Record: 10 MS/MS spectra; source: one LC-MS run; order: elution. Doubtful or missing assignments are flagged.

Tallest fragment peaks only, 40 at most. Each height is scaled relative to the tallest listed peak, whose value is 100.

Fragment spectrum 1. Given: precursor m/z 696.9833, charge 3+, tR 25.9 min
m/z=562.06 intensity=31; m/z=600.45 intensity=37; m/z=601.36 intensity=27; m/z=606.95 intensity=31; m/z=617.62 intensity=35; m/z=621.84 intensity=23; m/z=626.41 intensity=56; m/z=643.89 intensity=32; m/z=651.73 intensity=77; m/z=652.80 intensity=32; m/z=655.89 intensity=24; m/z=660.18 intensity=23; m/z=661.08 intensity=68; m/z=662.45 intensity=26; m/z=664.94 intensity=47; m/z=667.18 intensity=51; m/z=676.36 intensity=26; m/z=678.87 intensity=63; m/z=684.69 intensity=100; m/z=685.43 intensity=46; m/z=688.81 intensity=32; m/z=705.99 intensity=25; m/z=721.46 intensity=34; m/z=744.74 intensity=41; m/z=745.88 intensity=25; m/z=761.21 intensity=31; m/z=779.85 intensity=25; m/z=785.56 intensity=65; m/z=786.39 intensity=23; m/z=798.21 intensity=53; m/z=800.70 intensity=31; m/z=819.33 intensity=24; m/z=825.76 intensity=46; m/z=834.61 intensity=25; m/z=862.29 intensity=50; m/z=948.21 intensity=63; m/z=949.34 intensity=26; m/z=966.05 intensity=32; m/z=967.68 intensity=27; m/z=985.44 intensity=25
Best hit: [TMT6plex]-HGSSSGSSSHYGQHGSGSR via the M+1 peak [tentative, 40%]; none of these [tentative, 60%]
Neutral mass: 2087.928 Da (M+1 peak)
Interpreted peaks:
* 600.45 = y6
* 685.43 = b5
* 785.56 = y8
* 786.39 = y8 iso1

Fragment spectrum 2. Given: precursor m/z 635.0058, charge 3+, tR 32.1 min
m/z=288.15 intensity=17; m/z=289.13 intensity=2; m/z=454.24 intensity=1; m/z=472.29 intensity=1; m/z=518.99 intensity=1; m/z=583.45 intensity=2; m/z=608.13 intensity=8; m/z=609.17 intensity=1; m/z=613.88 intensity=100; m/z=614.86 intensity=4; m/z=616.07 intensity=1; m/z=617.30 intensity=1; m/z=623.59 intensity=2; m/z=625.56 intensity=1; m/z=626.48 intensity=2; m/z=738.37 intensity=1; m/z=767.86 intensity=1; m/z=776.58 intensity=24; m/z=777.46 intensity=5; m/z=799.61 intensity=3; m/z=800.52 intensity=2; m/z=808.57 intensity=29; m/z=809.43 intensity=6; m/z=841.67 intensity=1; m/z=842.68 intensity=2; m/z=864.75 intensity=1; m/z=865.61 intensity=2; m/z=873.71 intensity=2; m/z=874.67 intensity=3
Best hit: K[TMT6plex]NHEEEM[Oxidation]K[TMT6plex]DLR [fair, 65%]; [TMT6plex]-KNHEEEM[Oxidation]K[TMT6plex]DLR [speculative, 25%]
Source protein: Keratin, type I cytoskeletal 10 (KRT10, P13645)
Neutral mass: 1901.996 Da
Interpreted peaks for the first candidate:
* 288.15 = y2
* 583.45 = y7^2
* 799.61 = b9-H2O^2
* 808.57 = b9^2

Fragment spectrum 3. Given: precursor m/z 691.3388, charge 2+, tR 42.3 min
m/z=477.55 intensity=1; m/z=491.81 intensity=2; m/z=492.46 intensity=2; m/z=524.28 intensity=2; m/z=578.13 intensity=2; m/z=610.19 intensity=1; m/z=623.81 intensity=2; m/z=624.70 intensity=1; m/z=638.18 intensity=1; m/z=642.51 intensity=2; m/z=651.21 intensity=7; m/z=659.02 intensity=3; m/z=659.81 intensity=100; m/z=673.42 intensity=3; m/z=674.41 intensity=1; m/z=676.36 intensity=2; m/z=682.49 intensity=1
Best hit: [TMT6plex]-M[Oxidation]NTNPSRGPY [tentative, 60%]; none of these [tentative, 40%]
Neutral mass: 1380.663 Da
Interpreted peaks:
* 492.46 = y4

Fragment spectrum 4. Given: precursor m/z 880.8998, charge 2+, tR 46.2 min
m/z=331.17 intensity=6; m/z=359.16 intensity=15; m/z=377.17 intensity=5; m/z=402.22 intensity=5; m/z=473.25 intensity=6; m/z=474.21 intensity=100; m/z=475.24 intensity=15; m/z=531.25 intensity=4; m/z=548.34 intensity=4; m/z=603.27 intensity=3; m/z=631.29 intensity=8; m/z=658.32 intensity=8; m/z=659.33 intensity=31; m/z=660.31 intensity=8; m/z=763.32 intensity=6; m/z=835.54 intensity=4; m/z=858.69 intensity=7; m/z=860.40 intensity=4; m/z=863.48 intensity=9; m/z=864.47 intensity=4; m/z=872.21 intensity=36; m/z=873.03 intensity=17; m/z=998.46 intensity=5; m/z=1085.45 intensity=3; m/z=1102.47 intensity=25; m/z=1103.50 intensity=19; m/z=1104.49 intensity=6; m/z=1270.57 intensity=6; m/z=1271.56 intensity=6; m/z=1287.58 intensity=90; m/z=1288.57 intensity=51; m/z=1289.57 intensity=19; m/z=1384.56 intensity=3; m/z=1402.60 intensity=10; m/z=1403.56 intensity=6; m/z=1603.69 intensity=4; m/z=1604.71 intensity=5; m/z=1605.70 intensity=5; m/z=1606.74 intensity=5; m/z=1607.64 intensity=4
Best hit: [TMT6plex]-EN[Deamidated]GQPQNC[Carbamidomethyl]GGQWR [good, 90%]
Error: -2.8 ppm
Bond coverage: 6 of 12
Source protein: Filaggrin-2 (FLG2, Q5D862)
Neutral mass: 1759.785 Da
Interpreted peaks:
* 331.17 = a1
* 359.16 = b1
* 474.21 = b2
* 475.24 = b2 iso1
* 531.25 = b3
* 603.27 = y5
* 631.29 = a4
* 659.33 = b4
* 660.31 = b4 iso1
* 763.32 = y6
* 860.40 = y7-NH3
* 872.21 = precursor-H2O^2
* 998.46 = b7
* 1085.45 = y9-NH3
* 1102.47 = y9
* 1103.50 = y9 iso1
* 1270.57 = y11-NH3
* 1271.56 = y11-NH3 iso1
* 1287.58 = y11
* 1288.57 = y11 iso1
* 1384.56 = y12-H2O
* 1402.60 = y12
* 1403.56 = y12 iso1

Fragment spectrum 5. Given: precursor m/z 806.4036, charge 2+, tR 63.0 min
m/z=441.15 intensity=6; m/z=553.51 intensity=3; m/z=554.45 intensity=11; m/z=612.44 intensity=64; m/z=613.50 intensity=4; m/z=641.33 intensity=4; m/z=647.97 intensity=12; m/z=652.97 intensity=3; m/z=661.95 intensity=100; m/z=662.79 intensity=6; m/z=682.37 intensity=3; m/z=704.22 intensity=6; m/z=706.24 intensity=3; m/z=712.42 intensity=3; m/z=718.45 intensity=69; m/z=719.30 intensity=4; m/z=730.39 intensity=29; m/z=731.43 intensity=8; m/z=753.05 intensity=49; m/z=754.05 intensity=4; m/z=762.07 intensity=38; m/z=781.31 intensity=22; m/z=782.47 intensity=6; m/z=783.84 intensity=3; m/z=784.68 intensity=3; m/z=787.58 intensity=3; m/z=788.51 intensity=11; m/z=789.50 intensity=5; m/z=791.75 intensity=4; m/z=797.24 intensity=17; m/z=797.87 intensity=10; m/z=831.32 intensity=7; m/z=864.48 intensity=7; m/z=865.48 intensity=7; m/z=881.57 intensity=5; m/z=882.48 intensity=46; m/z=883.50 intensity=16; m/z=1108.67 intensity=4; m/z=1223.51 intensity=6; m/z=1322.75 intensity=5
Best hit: [TMT6plex]-HGEEVTPEDVLSA [firm, 99%]
Error: -4.0 ppm
Bond coverage: 9 of 12
Source protein: Pyruvate carboxylase, mitochondrial (PC, P11498)
Neutral mass: 1610.793 Da
Termini: one end was not made by the enzyme
Interpreted peaks:
* 553.51 = b3
* 612.44 = b9^2
* 661.95 = b10^2
* 682.37 = b4
* 712.42 = y7-H2O
* 718.45 = b11^2
* 730.39 = y7
* 731.43 = y7 iso1
* 762.07 = b12^2
* 781.31 = b5
* 782.47 = b5 iso1
* 797.24 = precursor-H2O^2
* 831.32 = y8
* 864.48 = b6-H2O
* 882.48 = b6
* 883.50 = b6 iso1
* 1108.67 = b8
* 1223.51 = b9
* 1322.75 = b10

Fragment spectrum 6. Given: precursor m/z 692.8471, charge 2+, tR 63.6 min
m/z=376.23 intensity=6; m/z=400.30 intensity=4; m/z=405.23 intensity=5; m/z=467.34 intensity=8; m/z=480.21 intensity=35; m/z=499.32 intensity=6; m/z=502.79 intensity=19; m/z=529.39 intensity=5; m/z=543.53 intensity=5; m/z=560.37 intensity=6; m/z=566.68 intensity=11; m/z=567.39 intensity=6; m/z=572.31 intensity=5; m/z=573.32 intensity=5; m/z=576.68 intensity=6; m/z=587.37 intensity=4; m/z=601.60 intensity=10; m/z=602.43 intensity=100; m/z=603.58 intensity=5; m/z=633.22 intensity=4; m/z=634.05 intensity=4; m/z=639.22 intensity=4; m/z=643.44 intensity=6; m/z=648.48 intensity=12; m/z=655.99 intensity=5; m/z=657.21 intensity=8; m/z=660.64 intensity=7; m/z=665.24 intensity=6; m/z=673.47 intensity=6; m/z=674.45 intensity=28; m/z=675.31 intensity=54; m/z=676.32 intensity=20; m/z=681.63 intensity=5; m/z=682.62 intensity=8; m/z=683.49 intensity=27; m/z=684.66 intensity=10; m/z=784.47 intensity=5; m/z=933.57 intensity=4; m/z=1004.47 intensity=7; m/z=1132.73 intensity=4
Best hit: [TMT6plex]-AVEFQEAQAY [good, 85%]; none of these [speculative, 15%]
Error: -5.5 ppm
Bond coverage: 5 of 9
Source protein: Ras-related protein Rab-5C (RAB5C, P51148)
Neutral mass: 1383.680 Da
Termini: one end was not made by the enzyme
Interpreted peaks:
* 400.30 = b2
* 529.39 = b3
* 648.48 = a4
* 933.57 = b6
* 1004.47 = b7
* 1132.73 = b8

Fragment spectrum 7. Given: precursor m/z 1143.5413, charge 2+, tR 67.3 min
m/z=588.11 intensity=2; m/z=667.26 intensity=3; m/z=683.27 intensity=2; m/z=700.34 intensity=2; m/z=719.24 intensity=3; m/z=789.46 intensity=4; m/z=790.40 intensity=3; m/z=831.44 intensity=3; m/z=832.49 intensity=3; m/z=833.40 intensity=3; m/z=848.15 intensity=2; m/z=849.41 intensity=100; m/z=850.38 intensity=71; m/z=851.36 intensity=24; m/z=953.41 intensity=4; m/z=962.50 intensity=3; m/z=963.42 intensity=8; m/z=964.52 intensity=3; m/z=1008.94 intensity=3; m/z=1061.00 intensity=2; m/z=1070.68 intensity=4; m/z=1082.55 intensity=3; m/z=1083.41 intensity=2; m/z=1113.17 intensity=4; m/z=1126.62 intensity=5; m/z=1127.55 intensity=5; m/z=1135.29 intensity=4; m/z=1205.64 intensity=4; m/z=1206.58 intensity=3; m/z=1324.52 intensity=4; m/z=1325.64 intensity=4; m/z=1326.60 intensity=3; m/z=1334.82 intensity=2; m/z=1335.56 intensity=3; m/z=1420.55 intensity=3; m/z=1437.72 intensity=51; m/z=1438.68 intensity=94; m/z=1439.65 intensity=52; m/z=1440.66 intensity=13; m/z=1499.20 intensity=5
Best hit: [TMT6plex]-SGNSDVYENEIPGGQYTNL [fair, 70%]; none of these [speculative, 30%]
Neutral mass: 2285.068 Da
Interpreted peaks:
* 789.46 = b6
* 790.40 = b6 iso1
* 831.44 = y8-H2O
* 832.49 = y8-NH3
* 849.41 = y8
* 962.50 = y9
* 1205.64 = y11
* 1206.58 = y11 iso1
* 1324.52 = b10
* 1325.64 = b10 iso1
* 1437.72 = b11

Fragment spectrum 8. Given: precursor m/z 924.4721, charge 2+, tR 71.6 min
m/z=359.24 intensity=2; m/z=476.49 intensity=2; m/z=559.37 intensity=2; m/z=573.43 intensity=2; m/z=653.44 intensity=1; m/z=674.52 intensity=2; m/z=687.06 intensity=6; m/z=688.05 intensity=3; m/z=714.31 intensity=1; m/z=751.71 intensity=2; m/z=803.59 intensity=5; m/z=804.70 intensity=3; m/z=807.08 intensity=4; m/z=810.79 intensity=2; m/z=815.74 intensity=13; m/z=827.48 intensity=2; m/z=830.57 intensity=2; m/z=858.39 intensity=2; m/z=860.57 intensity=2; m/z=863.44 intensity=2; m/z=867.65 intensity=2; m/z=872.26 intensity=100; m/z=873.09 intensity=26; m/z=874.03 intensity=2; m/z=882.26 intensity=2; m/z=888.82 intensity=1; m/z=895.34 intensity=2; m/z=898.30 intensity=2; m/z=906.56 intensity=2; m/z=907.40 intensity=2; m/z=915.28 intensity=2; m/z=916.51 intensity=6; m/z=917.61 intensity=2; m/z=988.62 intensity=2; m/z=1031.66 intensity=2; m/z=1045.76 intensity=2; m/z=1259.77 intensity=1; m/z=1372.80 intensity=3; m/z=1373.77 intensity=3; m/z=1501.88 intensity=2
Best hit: [TMT6plex]-ELTTEIDNNIEQIS [good, 90%]
Error: -3.6 ppm
Bond coverage: 9 of 13
Source protein: Keratin, type I cytoskeletal 10 (KRT10, P13645)
Neutral mass: 1846.930 Da
Termini: one end was not made by the enzyme
Interpreted peaks:
* 573.43 = b3
* 674.52 = b4
* 803.59 = b5
* 815.74 = b12^2
* 916.51 = b6
* 917.61 = b6 iso1
* 1031.66 = b7
* 1045.76 = y9
* 1259.77 = b9
* 1372.80 = b10
* 1373.77 = b10 iso1
* 1501.88 = b11

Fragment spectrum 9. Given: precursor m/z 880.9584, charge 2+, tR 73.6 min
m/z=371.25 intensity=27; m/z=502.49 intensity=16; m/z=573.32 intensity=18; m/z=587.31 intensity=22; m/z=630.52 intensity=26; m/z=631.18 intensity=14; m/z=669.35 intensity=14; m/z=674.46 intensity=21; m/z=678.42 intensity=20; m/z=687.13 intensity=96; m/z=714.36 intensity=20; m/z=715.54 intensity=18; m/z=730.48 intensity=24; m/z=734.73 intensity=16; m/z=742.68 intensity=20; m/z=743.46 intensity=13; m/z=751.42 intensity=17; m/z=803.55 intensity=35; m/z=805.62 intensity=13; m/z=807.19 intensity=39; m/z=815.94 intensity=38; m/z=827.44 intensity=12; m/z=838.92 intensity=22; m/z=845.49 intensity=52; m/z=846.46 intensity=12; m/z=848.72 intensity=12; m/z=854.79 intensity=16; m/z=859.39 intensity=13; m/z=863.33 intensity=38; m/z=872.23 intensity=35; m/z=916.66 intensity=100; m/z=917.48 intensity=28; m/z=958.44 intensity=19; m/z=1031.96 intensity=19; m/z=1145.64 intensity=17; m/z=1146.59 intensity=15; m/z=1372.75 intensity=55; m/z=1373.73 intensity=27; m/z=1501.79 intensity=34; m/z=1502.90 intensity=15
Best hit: [TMT6plex]-ELTTEIDNNIEQI [firm, 99%]
Error: -1.1 ppm
Bond coverage: 9 of 12
Source protein: Keratin, type I cytoskeletal 10 (KRT10, P13645)
Neutral mass: 1759.902 Da
Termini: one end was not made by the enzyme
Interpreted peaks:
* 371.25 = y3-H2O
* 502.49 = y4
* 573.32 = b3
* 674.46 = b4
* 730.48 = y6
* 803.55 = b5
* 827.44 = y7-H2O
* 845.49 = y7
* 846.46 = y7 iso1
* 872.23 = precursor-H2O^2
* 916.66 = b6
* 917.48 = b6 iso1
* 958.44 = y8
* 1145.64 = b8
* 1146.59 = b8 iso1
* 1372.75 = b10
* 1373.73 = b10 iso1
* 1501.79 = b11
* 1502.90 = b11 iso1

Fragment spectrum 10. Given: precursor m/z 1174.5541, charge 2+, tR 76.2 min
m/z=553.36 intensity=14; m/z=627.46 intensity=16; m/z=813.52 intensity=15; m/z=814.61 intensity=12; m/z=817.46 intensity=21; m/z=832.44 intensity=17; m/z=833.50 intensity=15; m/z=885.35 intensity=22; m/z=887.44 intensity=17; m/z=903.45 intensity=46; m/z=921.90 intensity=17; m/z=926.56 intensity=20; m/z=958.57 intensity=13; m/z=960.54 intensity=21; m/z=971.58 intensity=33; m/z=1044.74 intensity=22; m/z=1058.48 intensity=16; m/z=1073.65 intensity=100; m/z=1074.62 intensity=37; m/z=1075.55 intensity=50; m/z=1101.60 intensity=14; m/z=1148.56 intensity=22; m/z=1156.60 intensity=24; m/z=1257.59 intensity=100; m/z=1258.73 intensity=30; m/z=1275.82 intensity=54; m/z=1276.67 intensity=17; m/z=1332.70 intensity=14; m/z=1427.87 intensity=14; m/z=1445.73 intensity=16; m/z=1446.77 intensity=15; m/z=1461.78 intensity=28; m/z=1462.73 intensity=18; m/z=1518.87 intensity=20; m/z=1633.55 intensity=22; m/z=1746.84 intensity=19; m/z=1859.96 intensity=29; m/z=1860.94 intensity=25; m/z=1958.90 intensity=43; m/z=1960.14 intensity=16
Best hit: [TMT6plex]-SVHC[Trioxidation]QAGDTVGEGDLLVELE [good, 85%]; none of these [speculative, 15%]
Error: -4.9 ppm
Bond coverage: 14 of 19
Source protein: Propionyl-CoA carboxylase alpha chain, mitochondrial (PCCA, P05165)
Neutral mass: 2347.094 Da
Interpreted peaks:
* 553.36 = b3
* 813.52 = y7-NH3
* 817.46 = b14^2
* 832.44 = b5
* 885.35 = b6-H2O
* 887.44 = y8
* 903.45 = b6
* 960.54 = b7
* 1044.74 = b18^2
* 1058.48 = b8-NH3
* 1073.65 = y10
* 1074.62 = y10 iso1
* 1075.55 = b8
* 1148.56 = a9
* 1257.59 = b10-H2O
* 1275.82 = b10
* 1276.67 = b10 iso1
* 1332.70 = b11
* 1427.87 = y14-H2O
* 1445.73 = y14
* 1446.77 = y14 iso1
* 1461.78 = b12
* 1462.73 = b12 iso1
* 1518.87 = b13
* 1633.55 = b14
* 1746.84 = b15
* 1859.96 = b16
* 1860.94 = b16 iso1
* 1958.90 = b17

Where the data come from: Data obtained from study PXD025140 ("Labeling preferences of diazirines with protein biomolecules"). Sampled organism(s): Homo sapiens. The study evaluates how alkyl and aryl diazirine photoaffinity probes label amino acids, single proteins and the whole cell proteome. Neuroblastoma cells were treated with a panel of diazirine probes, irradiated, and labelled proteins were click-tagged with biotin, enriched and quantified by TMT multiplexing. Recorded for this sample: strain: SK-N-SH; material: cells; extract: streptavidin enrichment of probe-labelled proteins, tryptic peptides; fraction: fraction 1. Enzymatic digestion was performed using trypsin. Fragmentation: CID; instrument: Orbitrap Fusion. The fragment scans are low resolution (about ±0.5 m/z).